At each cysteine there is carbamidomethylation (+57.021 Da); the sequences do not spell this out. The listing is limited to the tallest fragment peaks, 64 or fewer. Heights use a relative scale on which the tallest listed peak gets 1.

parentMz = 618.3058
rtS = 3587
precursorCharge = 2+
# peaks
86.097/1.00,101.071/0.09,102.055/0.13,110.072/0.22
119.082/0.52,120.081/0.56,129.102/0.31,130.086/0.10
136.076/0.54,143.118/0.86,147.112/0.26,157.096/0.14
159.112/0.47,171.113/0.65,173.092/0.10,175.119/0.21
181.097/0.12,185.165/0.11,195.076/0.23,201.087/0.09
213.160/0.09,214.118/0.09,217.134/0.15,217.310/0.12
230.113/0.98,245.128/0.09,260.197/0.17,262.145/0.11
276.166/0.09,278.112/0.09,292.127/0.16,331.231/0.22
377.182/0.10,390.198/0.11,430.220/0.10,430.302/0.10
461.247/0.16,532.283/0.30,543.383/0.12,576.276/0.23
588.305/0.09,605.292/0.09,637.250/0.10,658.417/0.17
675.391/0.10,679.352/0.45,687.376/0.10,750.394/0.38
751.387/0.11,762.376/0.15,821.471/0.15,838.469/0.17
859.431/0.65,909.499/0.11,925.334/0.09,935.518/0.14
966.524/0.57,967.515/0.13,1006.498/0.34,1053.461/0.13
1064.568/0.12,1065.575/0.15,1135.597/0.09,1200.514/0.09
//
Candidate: TQFPSVWQDK [near certain, 99%]
Mods: none; Formula: C57H82N14O17; Theoretical neutral mass: 1234.5982 Da; Precursor mass error: -1.0 ppm; Matched intensity: 27%; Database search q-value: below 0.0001; Protein's organism: Streptococcus mutans; Measured neutral mass: 1234.597 Da
Peaks accounted for:
Q immonium	101.071
F immonium	120.081
y1-18	129.102
y1-17	130.086
y1	147.112
b2	230.113
b3	377.182
y3	390.198
y7^2+	430.220
y4	576.276
y6	762.376
y7	859.431
y8	1006.498

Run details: Organism: Streptococcus mutans serotype C. Recorded for this sample: material: cytoplasmic membrane; medium: Terleckyj defined medium; genotype: wild type. Protein digestion was performed with trypsin. Instrument: Q Exactive HF.